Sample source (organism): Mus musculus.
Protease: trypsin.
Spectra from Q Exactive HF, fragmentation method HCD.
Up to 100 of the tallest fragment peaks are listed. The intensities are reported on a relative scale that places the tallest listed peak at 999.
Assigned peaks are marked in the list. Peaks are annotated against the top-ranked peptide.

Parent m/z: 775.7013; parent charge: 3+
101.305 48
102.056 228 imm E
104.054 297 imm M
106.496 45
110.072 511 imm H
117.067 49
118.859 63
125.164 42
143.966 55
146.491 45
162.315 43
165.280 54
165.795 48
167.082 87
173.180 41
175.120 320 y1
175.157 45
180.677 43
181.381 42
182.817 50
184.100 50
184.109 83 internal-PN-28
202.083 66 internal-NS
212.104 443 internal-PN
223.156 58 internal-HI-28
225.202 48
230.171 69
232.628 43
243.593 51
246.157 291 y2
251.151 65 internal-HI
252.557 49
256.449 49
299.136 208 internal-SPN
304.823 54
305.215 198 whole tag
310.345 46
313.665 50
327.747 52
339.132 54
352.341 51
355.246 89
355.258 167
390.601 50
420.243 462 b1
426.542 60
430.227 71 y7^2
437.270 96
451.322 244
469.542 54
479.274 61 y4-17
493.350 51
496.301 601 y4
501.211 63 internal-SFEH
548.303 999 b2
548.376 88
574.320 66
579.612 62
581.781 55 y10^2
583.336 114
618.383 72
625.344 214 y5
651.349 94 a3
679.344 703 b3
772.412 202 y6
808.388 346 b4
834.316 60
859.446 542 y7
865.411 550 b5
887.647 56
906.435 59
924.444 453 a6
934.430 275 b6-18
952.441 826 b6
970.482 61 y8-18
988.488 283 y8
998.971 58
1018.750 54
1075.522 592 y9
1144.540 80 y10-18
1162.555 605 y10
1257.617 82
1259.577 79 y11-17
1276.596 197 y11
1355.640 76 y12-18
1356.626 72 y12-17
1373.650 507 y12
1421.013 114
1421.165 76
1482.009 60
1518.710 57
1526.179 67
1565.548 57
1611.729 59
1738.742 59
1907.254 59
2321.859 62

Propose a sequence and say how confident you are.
{"[TMTpro]-DQMEGSPNSSESFEHIAR": "secure, 99%"}

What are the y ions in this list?
y1, y2, y4, y5, y6, y7, y8, y9, y10, y11 and y12.

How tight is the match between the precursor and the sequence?
That is an error of +6.7 ppm, since the calculated m/z is 775.6961.

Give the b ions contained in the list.
b1, b2, b3, b4, b5 and b6.

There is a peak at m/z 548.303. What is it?
The identity of the m/z 548.303 peak is b2: the first 2 residues (DQ), charge 1+.